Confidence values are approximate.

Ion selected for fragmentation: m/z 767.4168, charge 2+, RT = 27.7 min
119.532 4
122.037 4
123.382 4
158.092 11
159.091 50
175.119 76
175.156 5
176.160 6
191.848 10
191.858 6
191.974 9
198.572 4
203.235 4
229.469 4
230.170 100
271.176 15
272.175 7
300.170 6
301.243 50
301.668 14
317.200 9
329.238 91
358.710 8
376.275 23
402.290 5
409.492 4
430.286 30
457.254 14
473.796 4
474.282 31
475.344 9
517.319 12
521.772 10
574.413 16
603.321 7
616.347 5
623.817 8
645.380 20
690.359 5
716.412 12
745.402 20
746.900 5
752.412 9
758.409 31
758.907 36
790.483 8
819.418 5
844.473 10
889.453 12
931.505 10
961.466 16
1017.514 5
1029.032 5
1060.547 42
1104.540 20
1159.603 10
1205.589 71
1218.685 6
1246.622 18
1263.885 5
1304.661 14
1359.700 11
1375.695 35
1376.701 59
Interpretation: [TMT6plex]-VTSQAQSEWIR (confident)
Formula: C64[13C]4H109N18[15N]O21 | Monoisotopic mass: 1532.8150 Da | Error: +2.6 ppm | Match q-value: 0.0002
Ion assignments: {"158.092": "y1-NH3", "159.091": "W immonium", "175.119": "y1", "230.170": "cleaved tag", "271.176": "y2-NH3", "272.175": "int WI-CO", "300.170": "int WI", "301.243": "a1", "329.238": "b1", "402.290": "a2", "430.286": "b2", "457.254": "y3-NH3", "474.282": "y3", "517.319": "b3", "603.321": "y4", "645.380": "b4", "690.359": "y5", "716.412": "b5", "758.409": "prec-H2O++", "758.907": "prec-NH3++", "844.473": "b6", "889.453": "y7", "931.505": "b7", "1017.514": "y8", "1060.547": "b8", "1104.540": "y9", "1205.589": "y10", "1246.622": "b9", "1359.700": "b10"}
Probably mixed in: [TMT6plex]-SIGEETDVVK[TMT6plex] [z=2] - y1 376.275, y2 475.344, y3 574.413, b4 616.347, y5 790.483, b7 961.466, b9 1159.603, y9 1218.685

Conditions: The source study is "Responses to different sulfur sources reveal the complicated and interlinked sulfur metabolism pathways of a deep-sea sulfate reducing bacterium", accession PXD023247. The sample was taken from Oceanidesulfovibrio marinus. Experimental condition: run type: fraction series; strain: CS1; material: cells. Proteolysis: trypsin. The instrument in this experiment was Q Exactive Plus; ions were fragmented by HCD.